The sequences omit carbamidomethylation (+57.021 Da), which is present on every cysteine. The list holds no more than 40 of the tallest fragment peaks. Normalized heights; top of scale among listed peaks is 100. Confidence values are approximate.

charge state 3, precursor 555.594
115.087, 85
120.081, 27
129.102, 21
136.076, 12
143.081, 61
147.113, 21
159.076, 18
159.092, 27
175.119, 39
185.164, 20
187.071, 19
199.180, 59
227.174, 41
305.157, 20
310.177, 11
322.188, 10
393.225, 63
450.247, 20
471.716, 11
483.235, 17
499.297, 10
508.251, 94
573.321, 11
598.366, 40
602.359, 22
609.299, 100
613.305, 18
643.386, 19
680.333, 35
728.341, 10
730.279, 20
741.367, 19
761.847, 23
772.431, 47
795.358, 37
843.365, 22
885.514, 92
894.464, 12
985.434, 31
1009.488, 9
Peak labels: {"y1": 175.119, "y2": 322.188, "y3": 393.225, "y4": 508.251, "y5": 609.299, "y5²⁺": 305.157, "y6": 680.333, "y7": 795.358, "y14²⁺": 761.847, "b1": 143.081, "b4": 450.247, "b5": 613.305, "b7": 741.367, "b9": 985.434, "a1": 115.087, "internal GE-CO": 159.076, "internal GE": 187.071, "imm F": 120.081, "imm Y": 136.076}
Potential peptides: {"(carb)-VIGHYAGEDATDAFR": "99%"}
Monoisotopic mass: 1663.7590 Da; Share of listed intensity explained: 57%; From protein: Acyl-CoA 6-desaturase (FADS2, O95864); Taxon: Homo sapiens; Precursor neutral mass: 1663.760 Da

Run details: The sample derives from Homo sapiens. Sample details: strain: U2OS; treatment: hydroxyurea; time: 24 h; extract: His10-SUMO-2 conjugate purification (denaturing). Enzyme used for proteolysis: trypsin. Fragmentation was carried out by HCD.